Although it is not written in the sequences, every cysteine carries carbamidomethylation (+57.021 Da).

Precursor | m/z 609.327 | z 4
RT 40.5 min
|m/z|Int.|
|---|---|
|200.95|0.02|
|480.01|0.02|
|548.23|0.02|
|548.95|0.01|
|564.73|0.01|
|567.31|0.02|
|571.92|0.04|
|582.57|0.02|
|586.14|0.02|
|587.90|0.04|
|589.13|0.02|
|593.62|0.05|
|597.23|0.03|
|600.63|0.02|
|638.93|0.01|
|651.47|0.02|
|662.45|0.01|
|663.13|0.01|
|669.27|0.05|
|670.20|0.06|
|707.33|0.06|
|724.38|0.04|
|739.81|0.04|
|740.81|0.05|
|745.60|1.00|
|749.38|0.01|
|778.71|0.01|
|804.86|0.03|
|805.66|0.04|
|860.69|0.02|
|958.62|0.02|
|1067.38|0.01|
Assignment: TVDNYEARM[Oxidation]PAVLPFAKPLASK
ID confidence: 98%
Formula: C110H176N28O32S; Theoretical neutral mass: 2433.2726 Da; Share of listed intensity explained: 68%; Bonds covered: 7 of 21; Organism: Saccharomyces cerevisiae; Observed mass: 2433.279 Da; Order not fixed by the main ion series: T1-V2, Y5-E6, A7-M9, A11-L13, P14-K22
Fragment assignments: y9²⁺ (480.01), y13²⁺ (670.20), y16³⁺ (571.92), y18³⁺ (669.27), y19³⁺ (707.33), y20³⁺ (745.60), b10²⁺ (597.23)

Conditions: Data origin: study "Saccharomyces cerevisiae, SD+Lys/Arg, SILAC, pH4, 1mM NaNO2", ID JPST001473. The sample comes from Saccharomyces cerevisiae. The study asks how nitrite-derived reactive nitrogen species impair yeast ethanol fermentation, focusing on tyrosine nitration of pyruvate decarboxylase Pdc1. For proteomics, a SILAC design was used: light-labelled untreated cells and heavy-labelled cells treated with 1 mM acidified nitrite for 1 h were mixed, separated by SDS-PAGE, and the gel slices were digested and analysed to find nitrated or aminotyrosine peptides. Conditions of this sample: material: whole cells; medium: SD medium pH 4.0 with arginine and lysine; time: 1 h; extract: SDS-PAGE gel slice, trypsin digest; silac mix: light untreated control and heavy 1 mM NaNO2. Proteolytic enzyme: trypsin. Acquisition: CID on LTQ Orbitrap. Expect fragment mass errors of up to 0.5 m/z.